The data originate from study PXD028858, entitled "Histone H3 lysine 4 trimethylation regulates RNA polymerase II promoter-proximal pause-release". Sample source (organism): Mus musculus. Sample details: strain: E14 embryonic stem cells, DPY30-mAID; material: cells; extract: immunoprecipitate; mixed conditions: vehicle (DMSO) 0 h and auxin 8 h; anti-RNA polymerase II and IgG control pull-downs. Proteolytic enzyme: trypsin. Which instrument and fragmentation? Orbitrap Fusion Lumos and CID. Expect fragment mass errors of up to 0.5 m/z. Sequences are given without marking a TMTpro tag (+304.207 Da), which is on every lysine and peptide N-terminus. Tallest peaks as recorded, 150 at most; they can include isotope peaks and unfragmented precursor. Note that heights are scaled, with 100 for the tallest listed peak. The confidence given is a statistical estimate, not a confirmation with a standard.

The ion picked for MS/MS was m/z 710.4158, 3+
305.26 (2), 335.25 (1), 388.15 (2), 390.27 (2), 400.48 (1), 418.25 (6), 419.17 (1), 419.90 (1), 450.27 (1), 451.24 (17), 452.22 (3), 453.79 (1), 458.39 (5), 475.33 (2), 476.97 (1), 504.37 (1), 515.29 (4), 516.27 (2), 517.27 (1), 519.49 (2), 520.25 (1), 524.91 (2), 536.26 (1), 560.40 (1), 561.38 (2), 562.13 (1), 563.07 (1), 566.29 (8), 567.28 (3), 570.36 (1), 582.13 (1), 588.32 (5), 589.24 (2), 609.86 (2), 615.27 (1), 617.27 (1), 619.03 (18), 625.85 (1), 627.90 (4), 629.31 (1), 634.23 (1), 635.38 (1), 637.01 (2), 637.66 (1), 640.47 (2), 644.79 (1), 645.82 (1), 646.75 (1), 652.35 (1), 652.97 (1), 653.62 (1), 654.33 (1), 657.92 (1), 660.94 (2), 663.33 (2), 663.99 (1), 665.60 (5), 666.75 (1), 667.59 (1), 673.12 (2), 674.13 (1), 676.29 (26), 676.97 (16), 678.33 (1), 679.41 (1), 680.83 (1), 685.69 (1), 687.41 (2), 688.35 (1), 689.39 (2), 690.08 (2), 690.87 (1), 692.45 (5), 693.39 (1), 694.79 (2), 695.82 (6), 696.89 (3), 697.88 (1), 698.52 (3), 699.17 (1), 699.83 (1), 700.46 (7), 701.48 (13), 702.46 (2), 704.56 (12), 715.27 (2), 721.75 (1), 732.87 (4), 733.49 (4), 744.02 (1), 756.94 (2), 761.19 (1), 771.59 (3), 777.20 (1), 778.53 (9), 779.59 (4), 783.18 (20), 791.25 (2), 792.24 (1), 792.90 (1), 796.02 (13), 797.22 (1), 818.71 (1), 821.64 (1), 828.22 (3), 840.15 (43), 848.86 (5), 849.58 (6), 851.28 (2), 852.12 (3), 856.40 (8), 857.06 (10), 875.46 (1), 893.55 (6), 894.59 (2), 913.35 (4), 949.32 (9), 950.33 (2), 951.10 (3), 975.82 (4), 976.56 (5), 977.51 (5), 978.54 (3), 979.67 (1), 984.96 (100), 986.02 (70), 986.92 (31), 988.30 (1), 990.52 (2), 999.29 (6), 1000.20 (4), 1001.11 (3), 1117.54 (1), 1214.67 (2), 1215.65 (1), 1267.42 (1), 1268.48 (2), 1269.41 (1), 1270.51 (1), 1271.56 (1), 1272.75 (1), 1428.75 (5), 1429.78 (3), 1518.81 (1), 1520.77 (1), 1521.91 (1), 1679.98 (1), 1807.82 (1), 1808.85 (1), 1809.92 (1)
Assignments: -
Assignment: unknown
Measured neutral mass: 2128.226 Da